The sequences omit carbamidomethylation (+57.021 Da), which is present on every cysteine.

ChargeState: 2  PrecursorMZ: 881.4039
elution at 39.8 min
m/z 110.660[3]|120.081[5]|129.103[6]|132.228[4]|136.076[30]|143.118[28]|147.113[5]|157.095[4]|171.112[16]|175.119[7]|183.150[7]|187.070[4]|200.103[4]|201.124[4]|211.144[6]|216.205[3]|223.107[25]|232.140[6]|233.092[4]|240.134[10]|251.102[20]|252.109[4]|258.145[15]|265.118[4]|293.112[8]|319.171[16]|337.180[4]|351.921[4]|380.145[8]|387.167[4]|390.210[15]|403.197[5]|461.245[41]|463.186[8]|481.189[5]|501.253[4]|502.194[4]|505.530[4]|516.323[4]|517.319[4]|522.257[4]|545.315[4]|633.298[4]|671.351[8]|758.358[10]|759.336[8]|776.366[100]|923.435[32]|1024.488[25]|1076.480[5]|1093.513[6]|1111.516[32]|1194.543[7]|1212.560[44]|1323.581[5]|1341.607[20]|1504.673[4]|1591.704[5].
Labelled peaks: y1 at 175.119, y2 at 232.140, y3 at 319.171, y4 at 390.210, y5 at 461.245, y7 at 776.366, y8 at 923.435, y9 at 1024.488, y10 at 1111.516, y11 at 1212.560, y12 at 1341.607, y13 at 1504.673, y14 at 1591.704, b2 at 171.112, b3 at 258.145, y7-H2O at 758.358, y7-NH3 at 759.336, y10-H2O at 1093.513, y11-H2O at 1194.543, y12-H2O at 1323.581, b3-H2O at 240.134, b4-H2O at 403.197, a2 at 143.118, internal IS at 201.124, internal SY-CO at 223.107, internal SY-H2O at 233.092, internal SY at 251.102, internal YE-CO at 265.118, internal YE at 293.112, internal SYE at 380.145, internal PW[+31.9898]A at 387.167, internal SYET at 481.189, imm. F at 120.081, imm. Y at 136.076
Match: GISYETSTFPW[+31.9898]AASGR
Estimated confidence: 90%
Mods: dioxidation on W11 | Elemental formula: C78H112N20O27 | Mass error: -4.2 ppm | Share of listed intensity explained: 84% | Bond coverage: 13 of 15

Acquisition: Proteins were cut into peptides with trypsin. How were the spectra acquired? On Q Exactive, using HCD.